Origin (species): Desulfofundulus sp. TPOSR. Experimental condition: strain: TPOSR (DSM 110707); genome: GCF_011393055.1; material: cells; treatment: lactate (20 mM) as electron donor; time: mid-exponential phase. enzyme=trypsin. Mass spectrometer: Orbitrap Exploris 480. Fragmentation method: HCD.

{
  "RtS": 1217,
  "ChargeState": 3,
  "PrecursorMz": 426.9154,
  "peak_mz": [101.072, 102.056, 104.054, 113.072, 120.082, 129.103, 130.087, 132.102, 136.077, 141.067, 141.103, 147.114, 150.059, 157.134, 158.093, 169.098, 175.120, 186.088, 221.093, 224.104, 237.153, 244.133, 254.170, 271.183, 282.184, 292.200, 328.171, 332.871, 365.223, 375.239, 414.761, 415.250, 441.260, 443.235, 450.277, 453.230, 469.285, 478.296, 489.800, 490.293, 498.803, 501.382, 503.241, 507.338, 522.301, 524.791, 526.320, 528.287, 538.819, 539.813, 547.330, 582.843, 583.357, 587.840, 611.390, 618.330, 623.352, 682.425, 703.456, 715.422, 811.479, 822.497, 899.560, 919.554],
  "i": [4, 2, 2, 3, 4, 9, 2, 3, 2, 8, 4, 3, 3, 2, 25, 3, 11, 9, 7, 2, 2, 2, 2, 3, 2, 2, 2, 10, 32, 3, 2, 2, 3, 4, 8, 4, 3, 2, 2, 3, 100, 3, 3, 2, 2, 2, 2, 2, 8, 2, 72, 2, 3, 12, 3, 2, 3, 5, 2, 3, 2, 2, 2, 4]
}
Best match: NAPPALLEAARR, probability 0.99
Mods: none
Molecular formula: C55H95N19O16
Bonds covered: 8 of 11
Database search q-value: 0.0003
Residues the ladder does not order: L7-E8, A9-R11
Assigned peaks: immonium E = 102.056, internal AP-CO = 141.103, a2 = 158.093, internal AP = 169.098, y1 = 175.120, b2 = 186.088, y4(2+) = 237.153, internal PAL = 282.184, y9(3+) = 332.871, y10(3+) = 365.223, y7(2+) = 414.761, y8(2+) = 450.277, y9-H2O(2+) = 489.800, y9-NH3(2+) = 490.293, y9(2+) = 498.803, y10-NH3(2+) = 538.819, y10(2+) = 547.330, y11(2+) = 582.843, y6 = 715.422, y7-NH3 = 811.479